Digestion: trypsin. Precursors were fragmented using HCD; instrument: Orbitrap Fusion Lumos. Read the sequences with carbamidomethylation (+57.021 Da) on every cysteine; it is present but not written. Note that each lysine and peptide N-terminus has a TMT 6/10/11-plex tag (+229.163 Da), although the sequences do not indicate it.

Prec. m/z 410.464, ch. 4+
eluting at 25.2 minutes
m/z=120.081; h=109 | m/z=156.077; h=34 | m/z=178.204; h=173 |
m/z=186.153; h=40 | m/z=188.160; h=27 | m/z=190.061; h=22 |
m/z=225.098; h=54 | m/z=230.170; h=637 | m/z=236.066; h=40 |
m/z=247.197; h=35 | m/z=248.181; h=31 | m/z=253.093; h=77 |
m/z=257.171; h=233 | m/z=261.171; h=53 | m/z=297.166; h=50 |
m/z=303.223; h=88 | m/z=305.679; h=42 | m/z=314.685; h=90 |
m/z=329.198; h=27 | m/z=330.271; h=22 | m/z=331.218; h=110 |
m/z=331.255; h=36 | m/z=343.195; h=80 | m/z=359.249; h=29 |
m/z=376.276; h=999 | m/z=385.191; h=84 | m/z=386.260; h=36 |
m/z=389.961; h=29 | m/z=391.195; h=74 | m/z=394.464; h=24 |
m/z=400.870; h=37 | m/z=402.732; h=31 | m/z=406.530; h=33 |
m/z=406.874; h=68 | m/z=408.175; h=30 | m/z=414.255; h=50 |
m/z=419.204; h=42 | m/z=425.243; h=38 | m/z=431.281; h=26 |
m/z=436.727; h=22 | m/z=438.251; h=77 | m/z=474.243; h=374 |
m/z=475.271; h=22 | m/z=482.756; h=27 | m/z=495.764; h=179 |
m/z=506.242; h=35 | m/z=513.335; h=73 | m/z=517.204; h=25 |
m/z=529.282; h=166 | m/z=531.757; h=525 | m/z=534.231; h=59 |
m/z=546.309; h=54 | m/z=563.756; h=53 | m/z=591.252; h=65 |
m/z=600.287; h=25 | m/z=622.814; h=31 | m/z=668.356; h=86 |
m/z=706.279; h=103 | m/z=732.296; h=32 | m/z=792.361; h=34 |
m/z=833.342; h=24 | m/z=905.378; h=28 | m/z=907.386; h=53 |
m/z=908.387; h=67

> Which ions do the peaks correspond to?
y1	376.28
y2	513.34
y2++	257.17
y3++	314.69
b1	331.22
b6++	506.24
b7++	563.76
y1-NH3	359.25
y3-H2O++	305.68
y5-H2O++	436.73
b2-CH4SO	414.26
b3-CH4SO	529.28
a1	303.22
prec-CH4SO++++	394.46
int(DRF)	419.20
int(DRFD)	534.23
imm. F	120.08
cleaved tag	230.17

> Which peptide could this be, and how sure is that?
#1 TM(+15.99)DRFDDHK - 0.98

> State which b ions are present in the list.
b1, b6 and b7.

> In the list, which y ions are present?
y1, y2 and y3.